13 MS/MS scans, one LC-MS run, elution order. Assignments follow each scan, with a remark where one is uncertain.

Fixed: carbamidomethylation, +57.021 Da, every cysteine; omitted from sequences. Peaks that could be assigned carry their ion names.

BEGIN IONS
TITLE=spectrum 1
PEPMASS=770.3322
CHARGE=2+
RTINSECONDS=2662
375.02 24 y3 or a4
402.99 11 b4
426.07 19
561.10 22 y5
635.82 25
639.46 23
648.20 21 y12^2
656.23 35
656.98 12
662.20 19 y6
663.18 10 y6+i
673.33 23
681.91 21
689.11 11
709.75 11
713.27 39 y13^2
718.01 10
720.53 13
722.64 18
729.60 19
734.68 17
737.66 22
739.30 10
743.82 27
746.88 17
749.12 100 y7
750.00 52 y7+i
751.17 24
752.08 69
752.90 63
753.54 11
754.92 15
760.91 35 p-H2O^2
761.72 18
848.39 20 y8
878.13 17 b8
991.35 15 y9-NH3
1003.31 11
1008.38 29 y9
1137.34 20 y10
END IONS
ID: DEGTECVSTSVAER [almost certain, 99%]
Share of listed intensity explained: 45%
Precursor neutral mass: 1538.650 Da
Order not fixed by the main ion series: G3-T4, S10-R14

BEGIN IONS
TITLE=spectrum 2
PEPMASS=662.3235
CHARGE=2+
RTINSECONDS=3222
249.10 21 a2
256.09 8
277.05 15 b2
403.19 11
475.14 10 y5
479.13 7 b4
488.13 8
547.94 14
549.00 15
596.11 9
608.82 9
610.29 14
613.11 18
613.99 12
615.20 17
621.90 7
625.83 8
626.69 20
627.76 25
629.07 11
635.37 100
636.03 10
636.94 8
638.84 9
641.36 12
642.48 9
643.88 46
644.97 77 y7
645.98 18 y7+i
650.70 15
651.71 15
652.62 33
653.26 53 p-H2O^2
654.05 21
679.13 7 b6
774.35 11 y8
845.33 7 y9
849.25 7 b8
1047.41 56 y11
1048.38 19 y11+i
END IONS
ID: YLSDAEGLDAAAK [highly likely, 90%]
Share of listed intensity explained: 39%
Precursor neutral mass: 1322.632 Da
Order not fixed by the main ion series: Y1-L2, S3-D4, G7-L8, D9-K13

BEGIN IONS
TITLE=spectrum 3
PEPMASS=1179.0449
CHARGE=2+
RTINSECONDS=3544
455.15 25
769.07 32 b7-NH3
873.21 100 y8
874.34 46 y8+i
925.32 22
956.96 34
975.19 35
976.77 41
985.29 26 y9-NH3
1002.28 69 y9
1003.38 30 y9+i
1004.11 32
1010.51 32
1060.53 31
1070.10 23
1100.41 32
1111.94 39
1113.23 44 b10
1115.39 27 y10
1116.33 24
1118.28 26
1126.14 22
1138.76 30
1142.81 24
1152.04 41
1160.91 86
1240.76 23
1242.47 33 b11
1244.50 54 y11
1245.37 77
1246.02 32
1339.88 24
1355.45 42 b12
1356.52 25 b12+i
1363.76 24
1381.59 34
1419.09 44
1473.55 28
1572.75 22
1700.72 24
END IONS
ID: NVDSQNQVDIEIEPTGQNNDK [about even, 60%] / another sequence or form [about even, 40%]
Precursor neutral mass: 2356.075 Da

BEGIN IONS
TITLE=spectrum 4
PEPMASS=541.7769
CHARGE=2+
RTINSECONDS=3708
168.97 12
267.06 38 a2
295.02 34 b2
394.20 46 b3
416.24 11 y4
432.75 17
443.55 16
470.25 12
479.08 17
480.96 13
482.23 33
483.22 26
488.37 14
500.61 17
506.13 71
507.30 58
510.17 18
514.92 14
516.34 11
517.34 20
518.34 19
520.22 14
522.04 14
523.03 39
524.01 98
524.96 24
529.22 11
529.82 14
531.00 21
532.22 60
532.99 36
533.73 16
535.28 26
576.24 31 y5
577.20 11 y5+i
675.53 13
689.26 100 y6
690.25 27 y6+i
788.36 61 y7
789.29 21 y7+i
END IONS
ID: MYVICGAIR [almost certain, 99%]
Share of listed intensity explained: 33%
Protein: 40S ribosomal protein S21 (PMACD_LOCUS2, A0A821KNR2)
Precursor neutral mass: 1081.539 Da
Order not fixed by the main ion series: M1-Y2, G6-R9

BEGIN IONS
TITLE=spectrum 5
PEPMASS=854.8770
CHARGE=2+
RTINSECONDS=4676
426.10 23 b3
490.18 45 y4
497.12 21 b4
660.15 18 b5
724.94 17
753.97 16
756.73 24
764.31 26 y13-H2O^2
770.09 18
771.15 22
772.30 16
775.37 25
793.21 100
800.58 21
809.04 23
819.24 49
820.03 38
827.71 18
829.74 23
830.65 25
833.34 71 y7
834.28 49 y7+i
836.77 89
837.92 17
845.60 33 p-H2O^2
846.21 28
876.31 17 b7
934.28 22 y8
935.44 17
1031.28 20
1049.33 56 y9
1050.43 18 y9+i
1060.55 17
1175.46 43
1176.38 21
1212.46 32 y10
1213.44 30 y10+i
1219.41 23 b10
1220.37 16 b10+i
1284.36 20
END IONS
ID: YFDAYDTPFVGEER [highly likely, 90%]
Share of listed intensity explained: 41%
Precursor neutral mass: 1707.739 Da
Order not fixed by the main ion series: Y1-D3, P8-V10, G11-R14

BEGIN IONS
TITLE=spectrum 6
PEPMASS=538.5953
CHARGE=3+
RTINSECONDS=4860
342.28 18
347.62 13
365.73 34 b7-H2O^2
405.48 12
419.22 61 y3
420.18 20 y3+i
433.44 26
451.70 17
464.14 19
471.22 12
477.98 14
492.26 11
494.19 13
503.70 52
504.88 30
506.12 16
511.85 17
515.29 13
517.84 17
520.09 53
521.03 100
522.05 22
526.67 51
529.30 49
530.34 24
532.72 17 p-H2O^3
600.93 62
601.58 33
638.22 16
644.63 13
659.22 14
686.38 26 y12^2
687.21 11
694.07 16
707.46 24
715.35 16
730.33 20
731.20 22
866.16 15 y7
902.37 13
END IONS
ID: EILAHLAGDCDPFR [highly likely, 90%]
Share of listed intensity explained: 17%
Precursor neutral mass: 1612.764 Da
Order not fixed by the main ion series: E1-I2, L3-A7, G8-D11, P12-R14

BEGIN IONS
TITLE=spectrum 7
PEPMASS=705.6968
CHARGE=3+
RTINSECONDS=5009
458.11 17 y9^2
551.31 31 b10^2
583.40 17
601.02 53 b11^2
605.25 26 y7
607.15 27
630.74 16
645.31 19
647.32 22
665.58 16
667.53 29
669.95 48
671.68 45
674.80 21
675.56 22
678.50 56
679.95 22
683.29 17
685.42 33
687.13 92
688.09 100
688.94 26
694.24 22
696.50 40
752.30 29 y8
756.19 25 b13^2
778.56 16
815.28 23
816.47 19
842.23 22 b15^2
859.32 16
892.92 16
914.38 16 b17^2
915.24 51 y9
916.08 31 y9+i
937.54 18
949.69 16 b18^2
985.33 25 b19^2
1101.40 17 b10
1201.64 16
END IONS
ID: LEPHVLVLAEVYM(ox)GDGSAAK [highly likely, 90%]
Share of listed intensity explained: 31%
Precursor neutral mass: 2114.069 Da
Order not fixed by the main ion series: L1-E10, G14-D15, G16-S17

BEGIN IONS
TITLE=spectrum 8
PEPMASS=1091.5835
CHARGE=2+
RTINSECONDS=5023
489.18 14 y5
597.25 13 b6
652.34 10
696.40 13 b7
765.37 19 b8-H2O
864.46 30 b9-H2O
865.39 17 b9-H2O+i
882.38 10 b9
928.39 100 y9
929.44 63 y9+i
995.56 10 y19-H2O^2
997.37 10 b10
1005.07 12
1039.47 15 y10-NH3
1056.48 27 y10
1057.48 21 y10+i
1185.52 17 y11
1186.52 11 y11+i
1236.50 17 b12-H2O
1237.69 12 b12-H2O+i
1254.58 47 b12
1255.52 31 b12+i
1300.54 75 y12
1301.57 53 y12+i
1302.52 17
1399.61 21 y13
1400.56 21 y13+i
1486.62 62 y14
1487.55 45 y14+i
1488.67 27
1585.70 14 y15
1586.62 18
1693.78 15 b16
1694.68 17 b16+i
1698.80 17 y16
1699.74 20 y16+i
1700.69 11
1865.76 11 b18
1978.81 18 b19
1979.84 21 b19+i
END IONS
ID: SSPLVIVSVDEQPQDVTALGK [almost certain, 99%]
Share of listed intensity explained: 91%
Protein: Uncharacterized protein (A0A220K8L8)
Precursor neutral mass: 2181.152 Da
Order not fixed by the main ion series: S1-V5, P13-V16, T17-A18, G20-K21

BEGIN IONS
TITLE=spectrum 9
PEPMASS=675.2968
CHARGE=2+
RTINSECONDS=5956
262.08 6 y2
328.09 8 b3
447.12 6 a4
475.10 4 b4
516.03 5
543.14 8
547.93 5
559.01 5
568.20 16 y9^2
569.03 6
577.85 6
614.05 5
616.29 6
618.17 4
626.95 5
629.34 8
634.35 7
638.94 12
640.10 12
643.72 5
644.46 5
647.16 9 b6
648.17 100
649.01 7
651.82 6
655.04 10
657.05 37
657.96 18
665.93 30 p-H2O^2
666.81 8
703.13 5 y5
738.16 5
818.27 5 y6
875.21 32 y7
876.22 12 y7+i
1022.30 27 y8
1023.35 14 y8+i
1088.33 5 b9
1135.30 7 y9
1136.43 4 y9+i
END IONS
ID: VDIFGDYYDDK [almost certain, 99%]
Share of listed intensity explained: 39%
Protein: Uncharacterized protein (PMACD_LOCUS16040, A0A821Y918)
Precursor neutral mass: 1348.579 Da
Order not fixed by the main ion series: V1-D2, Y7-D9, D10-K11

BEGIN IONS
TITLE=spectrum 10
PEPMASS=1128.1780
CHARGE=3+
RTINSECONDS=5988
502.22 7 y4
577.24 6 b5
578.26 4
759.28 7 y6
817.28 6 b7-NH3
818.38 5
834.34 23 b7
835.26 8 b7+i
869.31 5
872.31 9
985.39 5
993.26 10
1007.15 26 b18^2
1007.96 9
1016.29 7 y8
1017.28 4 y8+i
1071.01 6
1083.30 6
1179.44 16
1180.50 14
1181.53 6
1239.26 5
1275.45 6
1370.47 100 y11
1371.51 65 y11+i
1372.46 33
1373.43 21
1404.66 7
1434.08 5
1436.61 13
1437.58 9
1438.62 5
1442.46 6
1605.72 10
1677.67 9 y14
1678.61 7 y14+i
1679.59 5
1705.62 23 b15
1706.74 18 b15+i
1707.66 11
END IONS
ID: VSLYNPCPPPPPPCEPPLPPCPCPCPCLL [highly likely, 90%]
Share of listed intensity explained: 58%
Protein: Proline-rich seminal protein 2 (PRSP2, A0A1B2RWF0)
Precursor neutral mass: 3381.512 Da
Order not fixed by the main ion series: V1-N5, P6-C7, P8-E15, P16-L18, P19-C21, P22-C23, P24-C25, P26-L29

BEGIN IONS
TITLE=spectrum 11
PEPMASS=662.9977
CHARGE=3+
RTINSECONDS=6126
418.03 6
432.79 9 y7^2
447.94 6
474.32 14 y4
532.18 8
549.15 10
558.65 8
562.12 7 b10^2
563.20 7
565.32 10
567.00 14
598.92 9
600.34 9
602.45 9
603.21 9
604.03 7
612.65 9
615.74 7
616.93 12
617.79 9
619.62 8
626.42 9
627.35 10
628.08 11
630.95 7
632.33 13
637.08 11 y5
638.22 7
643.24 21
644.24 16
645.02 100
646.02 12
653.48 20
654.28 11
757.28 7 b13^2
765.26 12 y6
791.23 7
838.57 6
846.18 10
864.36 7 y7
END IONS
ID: IYTSEMIADVVQYGLER [highly likely, 90%]
Share of listed intensity explained: 14%
Protein: Beta-hexosaminidase (PMACD_LOCUS6665, A0A821RTV1)
Precursor neutral mass: 1985.971 Da
Order not fixed by the main ion series: I1-V10, G14-R17

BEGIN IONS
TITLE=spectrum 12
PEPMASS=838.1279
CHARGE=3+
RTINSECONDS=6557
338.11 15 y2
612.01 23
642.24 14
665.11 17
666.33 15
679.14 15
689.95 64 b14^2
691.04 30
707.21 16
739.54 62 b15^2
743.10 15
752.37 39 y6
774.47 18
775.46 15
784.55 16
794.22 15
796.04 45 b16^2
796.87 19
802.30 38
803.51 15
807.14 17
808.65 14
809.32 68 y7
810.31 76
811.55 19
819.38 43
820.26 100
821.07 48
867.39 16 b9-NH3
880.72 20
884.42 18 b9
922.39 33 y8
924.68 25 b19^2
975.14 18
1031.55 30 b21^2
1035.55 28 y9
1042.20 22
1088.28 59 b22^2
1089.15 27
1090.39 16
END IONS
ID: ASANALLDQPVLNAVIIGSDVIYR [highly likely, 90%]
Share of listed intensity explained: 42%
Protein: Dihydrolipoyllysine-residue succinyltransferase component of 2-oxoglutarate dehydrogenase complex, mitochondrial (PMACD_LOCUS3317, A0A821PBA4)
Precursor neutral mass: 2511.362 Da
Order not fixed by the main ion series: A1-Q9, P10-A14, D20-V21, Y23-R24

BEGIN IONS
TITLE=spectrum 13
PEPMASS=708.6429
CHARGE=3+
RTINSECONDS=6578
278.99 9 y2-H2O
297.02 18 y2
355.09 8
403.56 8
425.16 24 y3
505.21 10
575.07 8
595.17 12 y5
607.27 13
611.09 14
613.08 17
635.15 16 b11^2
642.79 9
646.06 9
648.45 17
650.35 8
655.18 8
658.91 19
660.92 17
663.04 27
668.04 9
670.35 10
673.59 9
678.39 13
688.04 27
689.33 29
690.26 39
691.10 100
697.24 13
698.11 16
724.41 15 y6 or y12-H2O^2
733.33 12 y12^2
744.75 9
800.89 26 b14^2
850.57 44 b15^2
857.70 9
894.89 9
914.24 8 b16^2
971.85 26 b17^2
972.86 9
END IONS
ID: FDPQGNFMANFMEAVKDY [highly likely, 90%]
Share of listed intensity explained: 30%
Precursor neutral mass: 2122.907 Da
Order not fixed by the main ion series: F1-N6, F7-F11, M12-E13

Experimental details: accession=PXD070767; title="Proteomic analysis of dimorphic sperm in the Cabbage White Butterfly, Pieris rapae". The sample analysed here came from Pieris rapae rapae. The study characterizes the sperm proteome of the Cabbage White butterfly, comparing fertilizing eupyrene sperm with anucleate apyrene sperm. Sperm morphs were separated by panning from wild-caught adult males, pooled three males per biological replicate (six per morph), and analyzed label-free with technical replicates. Experimental condition: health: wild-caught adult male. Digestion enzyme: trypsin. MS instrument: Orbitrap Fusion Lumos | fragmentation: CID. MS2 resolution: low (0.5 m/z tolerance).